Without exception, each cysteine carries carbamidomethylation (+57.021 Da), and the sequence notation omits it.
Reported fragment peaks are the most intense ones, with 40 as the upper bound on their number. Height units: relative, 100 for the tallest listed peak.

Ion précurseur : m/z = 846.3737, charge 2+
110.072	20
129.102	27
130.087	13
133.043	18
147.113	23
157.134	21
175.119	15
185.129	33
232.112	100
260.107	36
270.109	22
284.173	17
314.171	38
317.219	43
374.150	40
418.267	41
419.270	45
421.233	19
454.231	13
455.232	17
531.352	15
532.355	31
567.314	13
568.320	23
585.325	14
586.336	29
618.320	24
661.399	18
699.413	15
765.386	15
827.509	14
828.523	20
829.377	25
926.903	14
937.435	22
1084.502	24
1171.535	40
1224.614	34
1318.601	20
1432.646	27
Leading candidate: CVNFSFCQDLHHK
ID confidence: very high
Modifications: only the fixed ones
Chemical formula: C73H106N22O21S2
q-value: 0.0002
Protein: Insulin receptor (INSR, P06213)
Residues: 280-292
Species: Homo sapiens
Precursor neutral mass: 1690.733 Da
Residues the ladder does not order: C1-V2, C7-L10
Marked peaks:
- 147.113: y1+
- 284.173: y2+
- 421.233: y3+
- 937.435: y7+
- 1084.502: y8+
- 1171.535: y9+
- 1318.601: y10+
- 1432.646: y11+
- 260.107: b2+
- 374.150: b3+
- 129.102: y1-H2O+
- 130.087: y1-NH3+
- 133.043: a1+
- 232.112: a2+
- 110.072: immonium H

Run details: Material from Homo sapiens was analysed. The sample: strain: HepG2; material: cells; genotype: ectopic expression of FLAG-tagged insulin receptor; extract: anti-FLAG immunoprecipitation of insulin receptor, on-bead trypsin digest. Digest: trypsin. The fragmentation method was HCD, and the measurements were made on Orbitrap Fusion Lumos.